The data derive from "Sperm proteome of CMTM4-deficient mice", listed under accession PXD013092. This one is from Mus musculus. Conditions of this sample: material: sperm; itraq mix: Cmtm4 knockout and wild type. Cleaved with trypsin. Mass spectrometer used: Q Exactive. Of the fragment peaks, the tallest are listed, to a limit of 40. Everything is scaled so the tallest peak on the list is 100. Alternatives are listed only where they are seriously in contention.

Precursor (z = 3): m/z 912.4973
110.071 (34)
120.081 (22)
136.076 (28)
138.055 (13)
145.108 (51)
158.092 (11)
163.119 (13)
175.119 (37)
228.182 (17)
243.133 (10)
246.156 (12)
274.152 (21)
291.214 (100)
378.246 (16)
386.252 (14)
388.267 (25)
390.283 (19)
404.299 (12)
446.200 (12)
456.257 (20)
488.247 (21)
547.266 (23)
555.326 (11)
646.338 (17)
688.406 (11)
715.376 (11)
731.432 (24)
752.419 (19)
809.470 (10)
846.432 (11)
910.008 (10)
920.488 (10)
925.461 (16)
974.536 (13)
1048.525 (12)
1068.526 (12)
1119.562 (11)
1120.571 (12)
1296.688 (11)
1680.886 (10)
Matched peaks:
y1 175.12
y10 1048.53
y11 1119.56
b4 731.43
b9(2+) 752.42
y1-NH3 158.09
cleaved tag 145.11
y11 13C 1120.57
Putative peptide: (+144.10)-K(+144.10)QADLEK(+144.10)EELAEELASSLSGR [0.90]
Modifications: an iTRAQ 4-plex tag on the N-terminus, an iTRAQ 4-plex tag on K1 and an iTRAQ 4-plex tag on K7
Monoisotopic mass: 2734.4714 Da
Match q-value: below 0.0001
Protein match: Myosin-11 (Myh11, O08638)
Measured neutral mass: 2734.470 Da